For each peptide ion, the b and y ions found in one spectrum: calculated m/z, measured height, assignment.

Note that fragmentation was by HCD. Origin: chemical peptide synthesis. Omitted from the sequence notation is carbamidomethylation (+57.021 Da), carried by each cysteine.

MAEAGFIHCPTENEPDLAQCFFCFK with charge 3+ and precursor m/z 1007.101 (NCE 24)
147.113 5 y1
203.085 16 b2
294.181 9 y2
332.127 19 b3
403.165 10 b4
454.212 18 y3
454.693 1 y6²⁺
460.186 3 b5
518.723 6 y7²⁺
554.241 1 y8²⁺
601.280 14 y4
607.254 6 b6
608.268 3 b11²⁺
610.783 3 y9²⁺
672.789 5 b12²⁺
716.823 100 y11²⁺
720.339 5 b7
729.811 16 b13²⁺
748.349 13 y5
781.344 4 y12²⁺
794.332 46 b14²⁺
838.366 2 y13²⁺
842.858 3 b15²⁺
857.397 7 b8
900.372 13 b16²⁺
902.887 1 y14²⁺
908.379 27 y6
956.914 9 b17²⁺
992.432 9 b18²⁺
1001.937 2 y16²⁺
1017.428 10 b9
1036.438 31 y7
1056.462 6 b19²⁺
1081.953 2 y17²⁺
1107.475 34 y8
1136.477 4 b20²⁺
1150.482 7 y18²⁺
1207.024 4 y19²⁺
1210.011 2 b21²⁺
1215.529 4 b11
1220.559 11 y9
1280.558 4 y20²⁺
1283.545 1 b22²⁺
1309.069 12 y21²⁺
1335.586 9 y10
1344.571 19 b12
1344.588 19 y22²⁺
1363.561 1 b23²⁺
1409.109 6 y23²⁺
1432.639 61 y11
1437.095 2 b24²⁺
1444.627 4 y24²⁺
1458.614 6 b13
1561.681 4 y12
1587.657 34 b14
1675.724 2 y13
1799.736 2 b16
1804.767 1 y14
1912.820 1 b17
1983.858 1 b18

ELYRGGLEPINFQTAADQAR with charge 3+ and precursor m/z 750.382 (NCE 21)
175.119 5 y1
243.134 4 b2
246.156 7 y2
316.162 1 y6²⁺
366.685 5 y7²⁺
374.215 9 y3
395.216 1 b7²⁺
406.197 1 b3
430.715 10 y8²⁺
459.738 7 b8²⁺
489.242 25 y4
504.249 18 y9²⁺
508.264 38 b9²⁺
560.279 50 y5
561.270 29 y10²⁺
564.806 15 b10²⁺
619.320 1 b5
621.828 36 b11²⁺
631.316 62 y6
666.339 51 y12²⁺
676.341 3 b6
695.362 48 b12²⁺
730.860 4 y13²⁺
732.363 100 y7
759.391 21 b13²⁺
787.402 2 y14²⁺
789.425 11 b7
809.915 21 b14²⁺
845.433 6 b15²⁺
860.422 40 y8
880.952 4 b16²⁺
918.468 68 b8
938.465 1 b17²⁺
1002.495 1 b18²⁺
1004.006 3 y18²⁺
1007.490 20 y9
1015.521 1 b9
1038.013 1 b19²⁺
1121.533 22 y10
1128.605 28 b10
1234.617 1 y11
1242.648 17 b11
1331.670 2 y12
1389.716 7 b12
1517.775 1 b13

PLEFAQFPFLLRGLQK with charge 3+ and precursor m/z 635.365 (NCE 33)
147.113 15 y1
211.144 60 b2
275.171 6 y2
340.187 45 b3
414.277 1 y7²⁺
445.277 6 y4
487.255 18 b4
487.811 2 y8²⁺
536.337 46 y9²⁺
558.292 12 b5
601.378 9 y5
609.872 23 y10²⁺
673.901 12 y11²⁺
686.351 20 b6
709.419 26 y12²⁺
714.462 15 y6
758.919 1 b13²⁺
782.954 32 y13²⁺
827.546 15 y7
833.419 10 b7
847.475 45 y14²⁺
879.490 1 b15²⁺
904.017 21 y15²⁺
974.615 16 y8
1071.667 100 y9
1218.736 25 y10
1346.794 6 y11
1417.831 3 y12

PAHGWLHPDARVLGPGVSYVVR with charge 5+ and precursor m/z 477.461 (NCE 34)
169.097 10 b2
175.119 41 y1
268.663 4 y4²⁺
274.187 50 y2
306.156 8 b3
312.179 2 y5²⁺
363.178 3 b4
373.256 100 y3
400.204 11 b7²⁺
467.261 2 y9²⁺
503.269 22 b14³⁺
535.620 3 b15³⁺
536.319 53 y4
549.257 8 b5
554.627 44 b16³⁺
587.650 6 b17³⁺
616.660 4 b18³⁺
623.351 60 y5
662.341 20 b6
686.907 3 y13²⁺
744.420 5 y14²⁺
754.399 13 b14²⁺
779.441 4 y7
792.946 4 y15²⁺
799.400 13 b7
831.437 28 b16²⁺
880.971 5 b17²⁺

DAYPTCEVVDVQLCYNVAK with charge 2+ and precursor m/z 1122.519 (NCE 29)
147.113 7 y1
187.071 7 b2
218.150 24 y2
317.218 6 y3
350.135 10 b3
431.261 22 y4
594.325 26 y5
754.355 54 y6
867.439 35 y7
947.956 59 y16²⁺
995.498 57 y8
1029.487 33 y17²⁺
1094.566 53 y9
1209.593 87 y10
1308.662 100 y11
1407.730 51 y12
1536.773 20 y13

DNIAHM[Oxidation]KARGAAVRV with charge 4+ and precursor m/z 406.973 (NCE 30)
118.086 1 y1
187.132 1 y3²⁺
222.650 1 y4²⁺
230.077 28 b2
274.187 1 y2
343.161 2 b3
358.878 6 y10³⁺
364.730 2 y7²⁺
373.256 3 y3
400.248 11 y8²⁺
404.565 44 y11³⁺
428.244 100 y12³⁺
444.293 1 y4
464.296 11 y9²⁺
465.938 59 y13³⁺
503.269 1 b14³⁺
503.953 11 y14³⁺
537.814 19 y10²⁺
572.352 2 y6
606.343 10 y11²⁺
641.862 7 y12²⁺